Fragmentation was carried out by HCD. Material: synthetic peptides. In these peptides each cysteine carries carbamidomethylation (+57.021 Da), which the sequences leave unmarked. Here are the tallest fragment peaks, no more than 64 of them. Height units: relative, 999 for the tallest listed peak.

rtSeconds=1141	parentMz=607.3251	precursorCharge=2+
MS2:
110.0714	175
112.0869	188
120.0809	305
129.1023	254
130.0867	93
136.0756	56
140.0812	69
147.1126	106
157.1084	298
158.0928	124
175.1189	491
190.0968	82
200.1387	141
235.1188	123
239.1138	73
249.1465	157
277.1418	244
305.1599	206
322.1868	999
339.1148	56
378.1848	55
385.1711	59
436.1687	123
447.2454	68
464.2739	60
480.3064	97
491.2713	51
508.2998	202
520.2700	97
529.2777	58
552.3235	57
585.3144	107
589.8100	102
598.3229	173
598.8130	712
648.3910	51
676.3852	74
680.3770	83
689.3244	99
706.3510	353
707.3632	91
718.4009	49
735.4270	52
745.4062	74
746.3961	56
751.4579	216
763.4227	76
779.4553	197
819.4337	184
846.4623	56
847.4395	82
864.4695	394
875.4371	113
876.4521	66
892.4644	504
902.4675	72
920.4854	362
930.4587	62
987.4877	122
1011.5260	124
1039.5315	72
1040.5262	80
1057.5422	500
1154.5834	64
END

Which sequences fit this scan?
{"RHTLPASEFR": "secure"}

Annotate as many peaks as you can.
175.1189: y1+
322.1868: y2+
706.3510: y6+
819.4337: y7+
920.4854: y8+
1057.5422: y9+
529.2777: y9++
508.2998: b4+
676.3852: b6+
763.4227: b7+
892.4644: b8+
1039.5315: b9+
520.2700: b9++
157.1084: y1-H2O+
158.0928: y1-NH3+
305.1599: y2-NH3+
689.3244: y6-NH3+
902.4675: y8-H2O+
1040.5262: y9-NH3+
277.1418: b2-NH3+
378.1848: b3-NH3+
491.2713: b4-NH3+
745.4062: b7-H2O+
746.3961: b7-NH3+
875.4371: b8-NH3+
480.3064: a4+
648.3910: a6+
735.4270: a7+
864.4695: a8+
598.3229: parent-H2O++
598.8130: parent-NH3++
239.1138: internal-HT
385.1711: internal-PASE
110.0714: immonium H
112.0869: immonium R-NH3
120.0809: immonium F